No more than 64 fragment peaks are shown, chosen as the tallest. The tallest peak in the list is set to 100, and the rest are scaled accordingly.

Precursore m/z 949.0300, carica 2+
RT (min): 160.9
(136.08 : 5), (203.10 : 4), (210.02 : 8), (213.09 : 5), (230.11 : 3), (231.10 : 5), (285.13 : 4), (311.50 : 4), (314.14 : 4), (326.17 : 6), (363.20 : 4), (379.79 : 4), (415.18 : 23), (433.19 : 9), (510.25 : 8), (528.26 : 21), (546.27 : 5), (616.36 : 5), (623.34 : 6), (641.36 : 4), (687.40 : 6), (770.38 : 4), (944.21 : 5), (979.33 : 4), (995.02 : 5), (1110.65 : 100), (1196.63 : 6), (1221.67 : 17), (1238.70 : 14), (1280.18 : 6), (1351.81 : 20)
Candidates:
#1 TTETILQPVVQAGLDALK (highly likely)
Mods: none
Elemental formula: C84H145N21O28
Theoretical neutral mass: 1896.0568 Da
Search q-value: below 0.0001
From protein: Protein transport protein Sec24C (sec-24.1, Q19371)
Residues: 644-661
Organism: Caenorhabditis elegans
Order taken from the database: E3-T4, P8-Q11, G13-K18
Matched peaks:
- b2, 203.10
- int TE-H2O, 213.09
- int TE, 231.10
- b3-H2O, 314.14
- b4-H2O, 415.18
- b4, 433.19
- b5-H2O, 528.26
- b5, 546.27
- y6, 616.36
- b6-H2O, 641.36
- y7, 687.40
- b7-NH3, 770.38
- y11, 1110.65
- y12-NH3, 1221.67
- y12, 1238.70
- y13, 1351.81

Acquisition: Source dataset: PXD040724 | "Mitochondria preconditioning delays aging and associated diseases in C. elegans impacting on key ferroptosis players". The sample was prepared from Caenorhabditis elegans. Recorded for this sample: material: whole worms; extract: tryptic digest of worm lysate. The proteins were cleaved with trypsin. The peptides were measured on Q Exactive.